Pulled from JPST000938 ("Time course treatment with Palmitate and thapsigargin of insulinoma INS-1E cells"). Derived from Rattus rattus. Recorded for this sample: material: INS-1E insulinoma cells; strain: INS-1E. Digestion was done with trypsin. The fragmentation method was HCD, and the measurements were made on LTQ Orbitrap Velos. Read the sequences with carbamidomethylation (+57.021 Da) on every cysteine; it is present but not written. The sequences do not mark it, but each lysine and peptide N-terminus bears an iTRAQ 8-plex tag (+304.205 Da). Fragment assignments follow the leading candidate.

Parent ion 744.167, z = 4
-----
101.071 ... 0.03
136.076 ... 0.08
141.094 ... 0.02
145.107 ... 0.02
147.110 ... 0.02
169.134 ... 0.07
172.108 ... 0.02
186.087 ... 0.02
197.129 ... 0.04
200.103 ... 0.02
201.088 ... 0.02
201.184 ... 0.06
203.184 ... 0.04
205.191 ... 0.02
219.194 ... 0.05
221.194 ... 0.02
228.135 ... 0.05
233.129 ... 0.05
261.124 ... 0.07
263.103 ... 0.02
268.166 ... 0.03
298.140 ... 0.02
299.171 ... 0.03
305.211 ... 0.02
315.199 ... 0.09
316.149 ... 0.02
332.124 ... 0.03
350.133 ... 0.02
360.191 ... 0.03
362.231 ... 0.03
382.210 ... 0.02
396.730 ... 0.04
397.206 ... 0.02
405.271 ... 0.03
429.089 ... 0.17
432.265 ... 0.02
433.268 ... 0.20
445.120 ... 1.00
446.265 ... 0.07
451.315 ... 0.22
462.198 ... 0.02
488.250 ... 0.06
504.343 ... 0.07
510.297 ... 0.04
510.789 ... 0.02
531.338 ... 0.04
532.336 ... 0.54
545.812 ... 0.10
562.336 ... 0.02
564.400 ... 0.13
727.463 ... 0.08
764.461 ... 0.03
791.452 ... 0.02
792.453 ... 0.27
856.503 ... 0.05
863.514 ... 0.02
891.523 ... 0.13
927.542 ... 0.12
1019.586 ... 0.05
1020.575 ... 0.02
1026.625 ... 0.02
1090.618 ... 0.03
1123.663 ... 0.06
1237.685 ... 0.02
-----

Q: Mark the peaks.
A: y1 +K at 451.32, y2 +L at 564.40, y3 +Y at 727.46, y4 +E at 856.50, y5 +A at 927.54, y7 +PV at 1123.66, y7^2 at 562.34, b1 +G at 362.23, b2 +A at 433.27, b3 +V at 532.34, b5 +PY at 792.45, b6 +V at 891.52, b7 +Q at 1019.59, b8 +A at 1090.62, b9 +F at 1237.69, a2 at 405.27, a3 at 504.34, a5 at 764.46, int VP-CO at 169.13, int QA-CO at 172.11, int AN at 186.09, int VP at 197.13, int QA at 200.10, int AE at 201.09, int VQ at 228.14, int PY-CO at 233.13, int PY at 261.12, int FD at 263.10, int AVP at 268.17, int DSL-H2O at 298.14, int VQA at 299.17, int DSL at 316.15, int FDS-H2O at 332.12, int FDS at 350.13, int VPY at 360.19, int ANPV at 382.21, int PVAE at 397.21, int QAFD at 462.20, int PYVQ at 488.25, imm Q at 101.07, imm Y at 136.08, whole tag at 305.21, b7 13C at 1020.58

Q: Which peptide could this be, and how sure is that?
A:
1. GAVPYVQAFDSLLANPVAEYLK: confident

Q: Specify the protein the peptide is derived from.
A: Adenylyl cyclase-associated protein 1 (Cap1, Q08163, Rattus norvegicus), residues 38 to 59.

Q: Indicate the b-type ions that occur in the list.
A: b1, b2, b3, b5, b6, b7, b8 and b9.

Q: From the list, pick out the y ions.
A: y1, y2, y3, y4, y5 and y7.

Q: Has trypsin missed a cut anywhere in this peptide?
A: No.